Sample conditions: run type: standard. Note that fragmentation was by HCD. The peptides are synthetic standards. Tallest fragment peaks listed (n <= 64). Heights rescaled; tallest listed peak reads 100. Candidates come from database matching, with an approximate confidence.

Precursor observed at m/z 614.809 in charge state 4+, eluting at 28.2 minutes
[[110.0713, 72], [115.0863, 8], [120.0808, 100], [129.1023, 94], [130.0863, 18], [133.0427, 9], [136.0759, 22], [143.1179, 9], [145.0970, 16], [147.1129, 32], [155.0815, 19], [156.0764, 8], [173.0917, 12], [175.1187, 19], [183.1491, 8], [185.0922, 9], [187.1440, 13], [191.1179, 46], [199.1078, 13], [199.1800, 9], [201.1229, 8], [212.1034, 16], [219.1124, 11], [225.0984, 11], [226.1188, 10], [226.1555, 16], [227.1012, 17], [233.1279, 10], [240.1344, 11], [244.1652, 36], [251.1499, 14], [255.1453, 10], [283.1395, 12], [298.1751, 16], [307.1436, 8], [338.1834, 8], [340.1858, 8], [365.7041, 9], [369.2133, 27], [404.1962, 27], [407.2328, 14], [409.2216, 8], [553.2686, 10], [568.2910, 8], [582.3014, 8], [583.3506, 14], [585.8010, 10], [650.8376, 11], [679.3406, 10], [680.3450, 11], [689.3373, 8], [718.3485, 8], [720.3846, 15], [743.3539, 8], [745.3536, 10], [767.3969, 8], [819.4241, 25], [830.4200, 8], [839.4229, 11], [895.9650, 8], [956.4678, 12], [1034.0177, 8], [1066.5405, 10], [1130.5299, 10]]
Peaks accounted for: 147.1129 [y1]; 307.1436 [y2]; 404.1962 [y3]; 718.3485 [y6]; 956.4678 [y8]; 585.8010 [y10^2]; 839.4229 [y14^2]; 895.9650 [y15^2]; 689.3373 [y18^3]; 219.1124 [b2]; 819.4241 [b15^2]; 129.1023 [y1-H2O]; 130.0863 [y1-NH3]; 830.4200 [y14-H2O^2]; 1066.5405 [b20-H2O^2]; 191.1179 [a2]; 145.0970 [internal TA-CO]; 155.0815 [internal TA-H2O]; 173.0917 [internal TA]; 201.1229 [internal LS]; 226.1555 [internal KP]; 251.1499 [internal IH]; 409.2216 [internal IHTG]; 110.0713 [immonium H]; 120.0808 [immonium F]; 133.0427 [immonium C(cam)]; 136.0759 [immonium Y]
Peptide: AFTASSTLSEYKTIHTGEKPC[Carbamidomethyl]K, 99%
PTMs: carbamidomethylation on C21
Chemical formula: C107H170N28O36S
Backbone bonds with an ion: 11 of 21
Residues the ladder does not order: A1-F2, T3-A4, S5-T7, S9-K12, T13-I14, G17-K19